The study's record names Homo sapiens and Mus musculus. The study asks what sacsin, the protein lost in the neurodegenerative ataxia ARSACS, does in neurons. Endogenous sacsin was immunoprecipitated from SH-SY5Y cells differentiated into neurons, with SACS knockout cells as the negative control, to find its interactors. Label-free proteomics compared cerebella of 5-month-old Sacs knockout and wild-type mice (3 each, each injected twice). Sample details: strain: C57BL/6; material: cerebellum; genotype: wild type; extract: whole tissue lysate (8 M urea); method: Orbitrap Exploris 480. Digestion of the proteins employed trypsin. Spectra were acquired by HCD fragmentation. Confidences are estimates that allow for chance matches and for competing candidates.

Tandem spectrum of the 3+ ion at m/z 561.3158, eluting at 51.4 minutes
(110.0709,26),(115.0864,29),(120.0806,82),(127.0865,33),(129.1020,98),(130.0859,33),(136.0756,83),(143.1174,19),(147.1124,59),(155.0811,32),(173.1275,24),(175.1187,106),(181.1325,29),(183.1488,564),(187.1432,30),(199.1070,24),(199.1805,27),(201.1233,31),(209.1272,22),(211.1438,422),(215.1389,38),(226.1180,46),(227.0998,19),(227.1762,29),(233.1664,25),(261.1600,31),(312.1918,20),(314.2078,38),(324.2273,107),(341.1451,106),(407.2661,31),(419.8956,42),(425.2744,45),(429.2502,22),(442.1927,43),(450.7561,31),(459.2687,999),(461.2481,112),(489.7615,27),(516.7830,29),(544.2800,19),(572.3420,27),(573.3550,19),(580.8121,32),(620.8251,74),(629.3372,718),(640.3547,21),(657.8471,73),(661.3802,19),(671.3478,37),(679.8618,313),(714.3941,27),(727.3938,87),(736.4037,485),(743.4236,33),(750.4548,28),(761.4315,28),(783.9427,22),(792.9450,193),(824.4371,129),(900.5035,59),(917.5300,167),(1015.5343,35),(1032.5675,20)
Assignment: PLLTPQDPAALSFRR
Confidence: 99%
Calculated monoisotopic mass: 1680.9311 Da; Bond coverage: 8 of 14; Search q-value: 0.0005; Neutral mass: 1680.926 Da; Specificity: one end was not made by the enzyme; Residues whose order the peaks leave open: P8-R14
Assigned peaks:
| m/z | ion |
|---|---|
| 459.27 | y8++ |
| 629.34 | y11++ |
| 183.15 | a2 |
| 736.40 | y13++ |
| 211.14 | b2 |
| 679.86 | y12++ |
| 792.95 | y14++ |
| 917.53 | y8 |
| 324.23 | b3 |
| 175.12 | y1 |
| 341.15 | internal PQD |
| 727.39 | y13-H2O++ |
| 120.08 | F immonium |
| 620.83 | y11-NH3++ |
| 900.50 | y8-NH3 |
| 226.12 | internal PQ |
| 425.27 | b4 |
| 442.19 | internal TPQD |
| 215.14 | internal LT |
| 671.35 | y12-NH3++ |
| 1015.53 | y9-NH3 |
| 580.81 | y10++ |
| 201.12 | internal LS |
| 450.76 | y8-NH3++ |
| 407.27 | b4-H2O |
| 187.14 | internal LT-CO |
| 227.18 | internal LL |
| 516.78 | y9++ |
| 199.18 | internal LL-CO |
| 199.11 | internal TP |
| 173.13 | internal LS-CO |
| 783.94 | y14-H2O++ |
| 312.19 | internal LTP |
| 661.38 | y5-NH3 |